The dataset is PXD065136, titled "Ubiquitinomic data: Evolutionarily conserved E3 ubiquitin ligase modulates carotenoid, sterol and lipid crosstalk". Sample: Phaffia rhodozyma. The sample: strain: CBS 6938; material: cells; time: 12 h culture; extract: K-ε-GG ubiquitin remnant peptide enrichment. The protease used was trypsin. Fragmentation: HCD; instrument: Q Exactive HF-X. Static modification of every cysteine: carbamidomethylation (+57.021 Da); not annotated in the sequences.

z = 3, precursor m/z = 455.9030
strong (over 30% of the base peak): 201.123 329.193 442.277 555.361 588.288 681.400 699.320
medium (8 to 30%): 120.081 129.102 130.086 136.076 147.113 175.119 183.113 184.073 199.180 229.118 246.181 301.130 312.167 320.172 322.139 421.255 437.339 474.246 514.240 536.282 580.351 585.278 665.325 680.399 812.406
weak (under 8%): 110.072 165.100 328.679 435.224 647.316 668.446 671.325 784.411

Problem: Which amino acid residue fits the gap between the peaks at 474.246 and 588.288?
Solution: The residue matching the gap of 114.042 is asparagine (N), residue mass 114.043.

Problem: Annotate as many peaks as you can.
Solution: 588.288 -> b5; 536.282 -> y4; 175.119 -> y1; 812.406 -> b7-H2O; 136.076 -> immonium Y; 665.325 -> y5; 421.255 -> y3; 474.246 -> b4; 320.172 -> b2; 120.081 -> immonium F; 647.316 -> y5-H2O

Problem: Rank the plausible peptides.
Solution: RYPGNLEDFVR
Assignment confidence: very high

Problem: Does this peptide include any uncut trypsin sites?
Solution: Missed cleavage count: 1; located after R1.

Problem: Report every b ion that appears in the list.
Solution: b2, b4 and b5.

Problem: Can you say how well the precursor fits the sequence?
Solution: The computed m/z is 455.9018; the error is therefore +2.5 ppm.